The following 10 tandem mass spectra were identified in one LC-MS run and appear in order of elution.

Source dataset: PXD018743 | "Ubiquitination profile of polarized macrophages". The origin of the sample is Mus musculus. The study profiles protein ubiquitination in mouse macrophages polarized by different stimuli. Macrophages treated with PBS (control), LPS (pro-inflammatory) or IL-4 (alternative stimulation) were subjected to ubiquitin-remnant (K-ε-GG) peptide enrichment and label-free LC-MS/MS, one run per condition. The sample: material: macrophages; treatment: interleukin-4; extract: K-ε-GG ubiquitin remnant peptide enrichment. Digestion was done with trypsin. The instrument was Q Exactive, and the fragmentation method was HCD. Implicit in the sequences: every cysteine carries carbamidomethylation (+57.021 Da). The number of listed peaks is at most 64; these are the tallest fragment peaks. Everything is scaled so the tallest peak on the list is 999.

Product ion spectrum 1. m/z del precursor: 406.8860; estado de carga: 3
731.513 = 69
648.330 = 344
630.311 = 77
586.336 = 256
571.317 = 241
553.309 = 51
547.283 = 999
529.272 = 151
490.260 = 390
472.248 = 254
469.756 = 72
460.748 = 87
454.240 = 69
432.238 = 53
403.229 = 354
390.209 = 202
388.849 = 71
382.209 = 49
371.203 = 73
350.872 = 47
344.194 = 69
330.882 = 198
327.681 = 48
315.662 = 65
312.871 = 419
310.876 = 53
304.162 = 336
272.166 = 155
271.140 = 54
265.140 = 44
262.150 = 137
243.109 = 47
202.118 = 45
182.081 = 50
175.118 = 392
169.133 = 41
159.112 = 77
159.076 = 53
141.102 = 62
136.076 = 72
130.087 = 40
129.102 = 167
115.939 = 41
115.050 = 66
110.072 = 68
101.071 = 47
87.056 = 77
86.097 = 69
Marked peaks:
175.118 y1
304.162 y2
403.229 y3
202.118 y3 2+
490.260 y4
547.283 y5
648.330 y6
344.194 b2
472.248 b4
571.317 b5
529.272 y5-H2O
265.140 y5-H2O 2+
315.662 y6-H2O 2+
454.240 b4-H2O
553.309 b5-H2O
327.681 b6-H2O 2+
159.076 int(TG)
371.203 int(K[+114.0429]GA)
Peptide matches:
1) TK[+114.0429]GAVTGSVER (99%)
Bonds covered: 8 of 10

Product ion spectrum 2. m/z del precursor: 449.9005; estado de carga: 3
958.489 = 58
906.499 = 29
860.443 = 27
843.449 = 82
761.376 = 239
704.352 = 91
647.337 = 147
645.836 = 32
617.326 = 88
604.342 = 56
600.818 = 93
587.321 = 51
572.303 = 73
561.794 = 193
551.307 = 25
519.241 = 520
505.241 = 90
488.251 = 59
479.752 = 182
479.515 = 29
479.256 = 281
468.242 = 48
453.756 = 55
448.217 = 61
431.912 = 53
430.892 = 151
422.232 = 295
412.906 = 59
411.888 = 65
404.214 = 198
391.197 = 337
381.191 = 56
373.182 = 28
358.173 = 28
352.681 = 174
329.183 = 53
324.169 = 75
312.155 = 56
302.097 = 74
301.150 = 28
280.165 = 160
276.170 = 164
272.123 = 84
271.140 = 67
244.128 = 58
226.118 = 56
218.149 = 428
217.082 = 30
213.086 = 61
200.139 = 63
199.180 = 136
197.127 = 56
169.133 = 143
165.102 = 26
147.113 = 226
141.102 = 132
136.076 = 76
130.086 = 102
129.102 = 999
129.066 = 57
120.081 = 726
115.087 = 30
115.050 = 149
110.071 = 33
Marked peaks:
147.113 y1
218.149 y2
404.214 y4
519.241 y5
761.376 y6
381.191 y6 2+
860.443 y7
479.256 y8 2+
600.818 y10 2+
276.170 b2
391.197 b3
488.251 b4
587.321 b5
129.102 y1-H2O
130.086 y1-NH3
200.139 y2-H2O
329.183 y3-H2O
373.182 b3-H2O
169.133 int(PV-CO)
197.127 int(PV)
213.086 int(DP)
244.128 int(KD)
302.097 int(DGE)
312.155 int(DPV)
358.173 int(K[+114.0429]D)
120.081 imm F
Peptide matches:
1) FKDPVK[+114.0429]DGEAK (95%)
Bonds covered: 9 of 10

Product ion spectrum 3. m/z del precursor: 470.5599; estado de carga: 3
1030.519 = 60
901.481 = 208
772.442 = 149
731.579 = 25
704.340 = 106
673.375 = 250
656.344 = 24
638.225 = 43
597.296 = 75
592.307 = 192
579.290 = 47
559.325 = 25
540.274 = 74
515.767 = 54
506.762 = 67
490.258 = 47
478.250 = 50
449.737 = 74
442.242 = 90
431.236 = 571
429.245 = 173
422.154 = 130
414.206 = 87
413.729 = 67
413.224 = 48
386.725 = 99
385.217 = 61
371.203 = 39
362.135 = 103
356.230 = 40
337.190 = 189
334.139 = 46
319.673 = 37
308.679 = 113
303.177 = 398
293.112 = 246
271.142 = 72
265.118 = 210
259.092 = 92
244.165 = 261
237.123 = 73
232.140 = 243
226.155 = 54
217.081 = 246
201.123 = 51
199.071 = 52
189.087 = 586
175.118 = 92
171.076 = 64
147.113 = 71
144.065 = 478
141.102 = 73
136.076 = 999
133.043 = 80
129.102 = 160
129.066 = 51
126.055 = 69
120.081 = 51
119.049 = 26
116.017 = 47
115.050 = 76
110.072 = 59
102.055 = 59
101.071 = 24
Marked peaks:
175.118 y1
232.140 y2
303.177 y3
431.236 y4
673.375 y5
337.190 y5 2+
772.442 y6
386.725 y6 2+
901.481 y7
1030.519 y8
515.767 y8 2+
597.296 y9 2+
217.081 b2
638.225 b5
413.224 y4-H2O
414.206 y4-NH3
656.344 y5-NH3
442.242 y7-H2O 2+
506.762 y8-H2O 2+
199.071 b2-H2O
362.135 b3-H2O
189.087 a2
129.066 int(AG)
237.123 int(TY-CO)
259.092 int(EE)
265.118 int(TY)
293.112 int(YE)
371.203 int(K[+114.0429]Q)
422.154 int(YEE)
101.071 imm Q
102.055 imm E
136.076 imm Y
Peptide matches:
1) DTYEEVK[+114.0429]QAGR (99%)
Bonds covered: 9 of 10

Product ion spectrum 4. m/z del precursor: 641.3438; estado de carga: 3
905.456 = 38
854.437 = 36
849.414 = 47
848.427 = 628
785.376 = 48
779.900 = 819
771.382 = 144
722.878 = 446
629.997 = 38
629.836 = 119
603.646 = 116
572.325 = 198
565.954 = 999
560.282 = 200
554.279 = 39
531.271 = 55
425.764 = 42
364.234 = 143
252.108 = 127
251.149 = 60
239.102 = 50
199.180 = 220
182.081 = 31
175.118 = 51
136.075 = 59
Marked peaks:
175.118 y1
531.271 y4
572.325 y8 2+
629.836 y9 2+
722.878 y10 2+
779.900 y11 2+
848.427 y12 2+
565.954 y12 3+
603.646 y13 3+
364.234 b3
771.382 y11-NH3 2+
199.180 a2
251.149 int(IH)
252.108 int(HN)
Peptide matches:
1) IIHNWDLTK[+114.0429]RPVCR (99%)
Bonds covered: 8 of 13

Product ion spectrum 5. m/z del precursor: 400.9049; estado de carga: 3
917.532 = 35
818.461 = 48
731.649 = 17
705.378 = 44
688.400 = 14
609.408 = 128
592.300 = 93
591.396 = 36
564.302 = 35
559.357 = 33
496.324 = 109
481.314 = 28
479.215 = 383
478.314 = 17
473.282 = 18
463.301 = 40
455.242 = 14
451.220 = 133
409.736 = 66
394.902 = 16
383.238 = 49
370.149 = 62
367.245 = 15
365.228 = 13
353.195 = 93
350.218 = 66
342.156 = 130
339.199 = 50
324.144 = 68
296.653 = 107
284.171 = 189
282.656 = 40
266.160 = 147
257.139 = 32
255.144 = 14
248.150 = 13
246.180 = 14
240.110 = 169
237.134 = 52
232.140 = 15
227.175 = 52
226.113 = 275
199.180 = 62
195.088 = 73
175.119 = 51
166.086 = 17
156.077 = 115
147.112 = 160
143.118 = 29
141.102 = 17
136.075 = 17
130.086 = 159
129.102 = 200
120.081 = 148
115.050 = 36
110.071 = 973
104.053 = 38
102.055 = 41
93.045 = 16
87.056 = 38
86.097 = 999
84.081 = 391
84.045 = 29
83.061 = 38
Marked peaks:
147.112 y1
284.171 y2
383.238 y3
496.324 y4
609.408 y5
195.088 b2
342.156 b3
479.215 b4
240.110 b4 2+
592.300 b5
296.653 b5 2+
705.378 b6
353.195 b6 2+
818.461 b7
409.736 b7 2+
917.532 b8
129.102 y1-H2O
130.086 y1-NH3
266.160 y2-H2O
365.228 y3-H2O
478.314 y4-H2O
324.144 b3-H2O
451.220 a4
564.302 a5
394.902 precursor-H2O 3+
199.180 int(II-CO)
227.175 int(II)
237.134 int(VH)
350.218 int(LVH)
455.242 int(GFHI)
463.301 int(ILVH)
84.081 imm K-NH3
86.097 imm L/I
110.071 imm H
120.081 imm F
Peptide matches:
1) HGFHIILVHK (99%)
Bonds covered: 8 of 9

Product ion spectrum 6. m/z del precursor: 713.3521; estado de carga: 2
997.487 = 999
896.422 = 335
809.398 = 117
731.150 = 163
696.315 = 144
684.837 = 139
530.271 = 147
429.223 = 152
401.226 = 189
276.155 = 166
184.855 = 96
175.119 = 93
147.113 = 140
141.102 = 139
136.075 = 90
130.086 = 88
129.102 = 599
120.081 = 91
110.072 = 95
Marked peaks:
147.113 y1
276.155 y2
696.315 y5
809.398 y6
896.422 y7
997.487 y8
429.223 b2
530.271 b3
129.102 y1-H2O
130.086 y1-NH3
401.226 a2
136.075 imm Y
Peptide matches:
1) K[+114.0429]WTSLQYEEK (99%)
Bonds covered: 6 of 9

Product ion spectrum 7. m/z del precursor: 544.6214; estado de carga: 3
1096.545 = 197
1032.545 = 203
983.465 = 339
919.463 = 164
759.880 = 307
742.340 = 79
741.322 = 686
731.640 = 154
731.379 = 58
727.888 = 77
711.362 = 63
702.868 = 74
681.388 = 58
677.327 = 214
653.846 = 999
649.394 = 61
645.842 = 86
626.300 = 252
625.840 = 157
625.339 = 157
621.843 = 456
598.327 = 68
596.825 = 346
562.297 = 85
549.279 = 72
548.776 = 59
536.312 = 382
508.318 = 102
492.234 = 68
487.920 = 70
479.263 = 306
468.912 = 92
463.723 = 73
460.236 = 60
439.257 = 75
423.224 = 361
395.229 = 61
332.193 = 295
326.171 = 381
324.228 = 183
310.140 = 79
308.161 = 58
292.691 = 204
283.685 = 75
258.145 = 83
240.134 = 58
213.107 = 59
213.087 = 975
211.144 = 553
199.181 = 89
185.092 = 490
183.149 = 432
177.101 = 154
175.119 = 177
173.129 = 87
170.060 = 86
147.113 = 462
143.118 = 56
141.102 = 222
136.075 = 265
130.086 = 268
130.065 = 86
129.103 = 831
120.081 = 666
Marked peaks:
147.113 y1
332.193 y3
479.263 y4
240.134 y4 2+
626.300 y5
741.322 y6
983.465 y7
492.234 y7 2+
1096.545 y8
548.776 y8 2+
653.846 y10 2+
711.362 y11 2+
759.880 y12 2+
211.144 b2
326.171 b3
423.224 b4
536.312 b5
649.394 b6
129.103 y1-H2O
130.086 y1-NH3
258.145 y2-NH3
562.297 y5-CH4SO
677.327 y6-CH4SO
919.463 y7-CH4SO
460.236 y7-CH4SO 2+
1032.545 y8-CH4SO
621.843 y10-CH4SO 2+
727.888 y12-CH4SO 2+
308.161 b3-H2O
183.149 a2
395.229 a4
185.092 int(PD-CO)
213.087 int(PD)
310.140 int(PDP)
324.228 int(PLL)
439.257 int(DPLL)
120.081 imm F
549.279 y8 2+ iso1
Peptide matches:
1) LPDPLLK[+114.0429]DM[+15.9949]FGQK (99%)
Bonds covered: 11 of 12

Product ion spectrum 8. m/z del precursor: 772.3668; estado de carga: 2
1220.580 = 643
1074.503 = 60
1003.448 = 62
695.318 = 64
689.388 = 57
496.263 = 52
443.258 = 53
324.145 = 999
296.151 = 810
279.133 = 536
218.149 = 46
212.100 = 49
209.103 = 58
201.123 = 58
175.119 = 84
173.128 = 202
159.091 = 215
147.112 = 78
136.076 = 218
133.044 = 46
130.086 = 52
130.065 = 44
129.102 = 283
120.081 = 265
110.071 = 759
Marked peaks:
147.112 y1
218.149 y2
1220.580 y10
324.145 b2
129.102 y1-H2O
130.086 y1-NH3
201.123 y2-NH3
695.318 y11-NH3 2+
296.151 a2
110.071 imm H
120.081 imm F
159.091 imm W
Peptide matches:
1) HWPSSHNWFFAK (90%)
Bonds covered: 3 of 11

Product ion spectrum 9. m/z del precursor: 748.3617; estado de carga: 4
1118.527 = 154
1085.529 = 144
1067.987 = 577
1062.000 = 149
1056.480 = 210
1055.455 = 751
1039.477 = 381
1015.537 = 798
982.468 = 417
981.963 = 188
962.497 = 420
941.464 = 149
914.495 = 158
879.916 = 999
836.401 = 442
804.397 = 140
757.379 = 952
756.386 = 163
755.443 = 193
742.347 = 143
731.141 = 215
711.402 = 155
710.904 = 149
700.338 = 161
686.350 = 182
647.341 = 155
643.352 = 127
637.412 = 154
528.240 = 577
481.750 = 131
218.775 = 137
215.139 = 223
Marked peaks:
804.397 y6
941.464 y7
756.386 y12 2+
836.401 y13 2+
879.916 y14 2+
981.963 y16 2+
1039.477 y17 2+
1067.987 y18 2+
686.350 b5
757.379 b6
1085.529 b10
982.468 y16 2+ iso1
Peptide matches:
1) K[+114.0429]TNDLAVGDGFSCLESQLHEHYSLR (90%)
Bonds covered: 11 of 24

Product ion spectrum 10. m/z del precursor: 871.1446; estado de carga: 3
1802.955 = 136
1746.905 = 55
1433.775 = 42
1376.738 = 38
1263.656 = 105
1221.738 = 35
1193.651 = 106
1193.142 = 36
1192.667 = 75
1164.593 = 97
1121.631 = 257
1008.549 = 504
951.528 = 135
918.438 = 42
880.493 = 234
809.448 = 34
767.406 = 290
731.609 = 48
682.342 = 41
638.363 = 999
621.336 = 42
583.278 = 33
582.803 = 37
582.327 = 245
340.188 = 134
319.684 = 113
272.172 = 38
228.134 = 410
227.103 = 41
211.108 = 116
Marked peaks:
272.172 y2
638.363 y6
319.684 y6 2+
767.406 y7
880.493 y8
951.528 y9
1008.549 y10
1121.631 y11
1802.955 y17
228.134 b2
809.448 b6
621.336 y6-NH3
211.108 b2-NH3
227.103 int(PE)
340.188 int(PEL)
582.327 int(PELK[+114.0429])
682.342 int(PLENEV)
Peptide matches:
1) VQPELK[+114.0429]PLENEVLGALEPPTAPR (90%)
Bonds covered: 9 of 22